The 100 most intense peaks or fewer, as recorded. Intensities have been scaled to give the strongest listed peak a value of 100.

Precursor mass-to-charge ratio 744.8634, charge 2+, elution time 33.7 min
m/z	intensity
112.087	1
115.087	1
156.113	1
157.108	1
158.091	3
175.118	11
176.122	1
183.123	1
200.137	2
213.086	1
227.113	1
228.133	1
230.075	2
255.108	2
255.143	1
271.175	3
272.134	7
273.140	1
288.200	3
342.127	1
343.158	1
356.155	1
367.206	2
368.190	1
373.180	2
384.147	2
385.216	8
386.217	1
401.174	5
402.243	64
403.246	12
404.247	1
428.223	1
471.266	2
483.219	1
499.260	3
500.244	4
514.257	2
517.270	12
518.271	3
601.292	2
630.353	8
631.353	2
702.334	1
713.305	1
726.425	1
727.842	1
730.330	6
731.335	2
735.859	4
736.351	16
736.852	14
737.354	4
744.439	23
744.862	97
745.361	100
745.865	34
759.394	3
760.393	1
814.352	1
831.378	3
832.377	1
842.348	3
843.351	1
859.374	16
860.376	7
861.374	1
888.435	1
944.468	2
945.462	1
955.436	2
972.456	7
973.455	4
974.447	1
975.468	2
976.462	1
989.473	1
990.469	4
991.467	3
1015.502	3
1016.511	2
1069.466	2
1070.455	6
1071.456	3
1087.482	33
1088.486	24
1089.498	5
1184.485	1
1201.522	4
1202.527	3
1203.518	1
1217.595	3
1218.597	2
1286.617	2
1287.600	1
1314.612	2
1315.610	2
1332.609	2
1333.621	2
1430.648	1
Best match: RDELSEEIN[+0.9840]NLR (firm, 99%)
Elemental formula: C60H101N19O25 | Share of listed intensity explained: 91% | Cleavages seen: 11 of 11 | Measured neutral mass: 1487.712 Da
Fragment ions: {"112.087": "imm(R-NH3)", "157.108": "y1-H2O", "158.091": "y1-NH3", "175.118": "y1", "176.122": "y1 13C", "200.137": "internal-NL-CO", "228.133": "internal-NL", "230.075": "internal-N[+0.9840]N", "255.108": "b2-NH3", "271.175": "y2-NH3", "272.134": "b2", "273.140": "b2 13C", "288.200": "y2", "343.158": "internal-IN[+0.9840]N", "373.180": "a3", "384.147": "b3-NH3", "385.216": "y3-NH3", "386.217": "y3-NH3 13C", "401.174": "b3", "402.243": "y3", "403.246": "y3 13C", "404.247": "y3 13C2", "499.260": "y4-H2O", "500.244": "y4-NH3", "514.257": "b4", "517.270": "y4", "518.271": "y4 13C", "601.292": "b5", "630.353": "y5", "631.353": "y5 13C", "702.334": "a6", "713.305": "b6-NH3", "730.330": "b6", "731.335": "b6 13C", "735.859": "prec-H2O^2", "736.351": "prec-NH3^2", "736.852": "prec-NH3^2 13C", "737.354": "prec-NH3^2 13C2", "744.862": "prec^2", "745.361": "prec^2 13C", "745.865": "prec^2 13C2", "759.394": "y6", "760.393": "y6 13C", "831.378": "a7", "832.377": "a7 13C", "842.348": "b7-NH3", "843.351": "b7-NH3 13C", "859.374": "b7", "860.376": "b7 13C", "861.374": "b7 13C2", "888.435": "y7", "944.468": "a8", "955.436": "b8-NH3", "972.456": "b8", "973.455": "b8 13C", "975.468": "y8", "1069.466": "b9-H2O", "1070.455": "b9-NH3", "1071.456": "b9-NH3 13C", "1087.482": "b9", "1088.486": "b9 13C", "1089.498": "b9 13C2", "1201.522": "b10", "1202.527": "b10 13C", "1217.595": "y10", "1218.597": "y10 13C", "1286.617": "a11", "1314.612": "b11", "1315.610": "b11 13C", "1332.609": "y11", "1333.621": "y11 13C"}

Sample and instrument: In terms of species, the sample is from Homo sapiens. Cleaved with trypsin. Fragment ions were generated by HCD.